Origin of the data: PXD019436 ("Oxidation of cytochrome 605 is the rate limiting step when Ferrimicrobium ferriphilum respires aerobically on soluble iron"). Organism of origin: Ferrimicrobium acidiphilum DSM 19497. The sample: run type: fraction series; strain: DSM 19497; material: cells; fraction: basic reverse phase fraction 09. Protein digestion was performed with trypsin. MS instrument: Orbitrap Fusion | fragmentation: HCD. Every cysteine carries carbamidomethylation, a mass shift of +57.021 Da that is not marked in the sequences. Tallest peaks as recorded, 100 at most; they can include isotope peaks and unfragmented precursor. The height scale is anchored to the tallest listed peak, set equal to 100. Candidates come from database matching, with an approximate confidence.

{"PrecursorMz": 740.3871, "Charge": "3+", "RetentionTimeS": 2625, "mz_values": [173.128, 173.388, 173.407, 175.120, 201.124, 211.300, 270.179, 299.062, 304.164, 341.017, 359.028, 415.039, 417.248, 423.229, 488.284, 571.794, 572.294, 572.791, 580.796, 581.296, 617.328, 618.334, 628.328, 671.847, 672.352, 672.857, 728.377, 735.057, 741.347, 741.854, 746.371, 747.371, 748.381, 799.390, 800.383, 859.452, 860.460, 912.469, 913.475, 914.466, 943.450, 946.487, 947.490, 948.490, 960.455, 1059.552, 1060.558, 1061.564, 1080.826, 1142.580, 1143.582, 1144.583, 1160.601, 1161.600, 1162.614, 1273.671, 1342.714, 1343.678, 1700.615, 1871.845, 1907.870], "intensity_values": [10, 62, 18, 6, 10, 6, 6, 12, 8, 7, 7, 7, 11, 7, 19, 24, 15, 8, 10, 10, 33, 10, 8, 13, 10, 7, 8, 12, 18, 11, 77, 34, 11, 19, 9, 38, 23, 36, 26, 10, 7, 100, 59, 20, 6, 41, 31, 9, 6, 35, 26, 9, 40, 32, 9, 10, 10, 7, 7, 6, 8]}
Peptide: SLDKPEEIFTISLEEAIER
Confidence in the match: confident, 99%
Mods: none
Elemental formula: C98H159N23O35
Monoisotopic mass: 2218.1369 Da
Error: +1.2 ppm
Species: Ferrimicrobium acidiphilum
Order not shown by the fragments: S1-L2, D3-E7
Peaks accounted for: a_2 173.128, y_1 175.120, b_2 201.124, y_2 304.164, y_3 417.248, y_4 488.284, b_10-H2O++ 571.794, b_10-H2O++ M+1 572.294, b_10-H2O++ M+2 572.791, b_10++ 580.796, b_10++ M+1 581.296, y_5 617.328, y_5 M+1 618.334, b_11-H2O++ 628.328, b_12-H2O++ 671.847, b_12-H2O++ M+1 672.352, b_12-H2O++ M+2 672.857, y_6 746.371, y_6 M+1 747.371, y_6 M+2 748.381, b_7 799.390, y_7 859.452, y_7 M+1 860.460, b_8 912.469, b_8 M+1 913.475, y_8 946.487, y_8 M+1 947.490, y_8 M+2 948.490, b_9 1059.552, b_9 M+1 1060.558, b_9 M+2 1061.564, b_10-H2O 1142.580, b_10-H2O M+1 1143.582, b_10-H2O M+2 1144.583, b_10 1160.601, b_10 M+1 1161.600, b_10 M+2 1162.614, b_11 1273.671, b_12-NH3 1343.678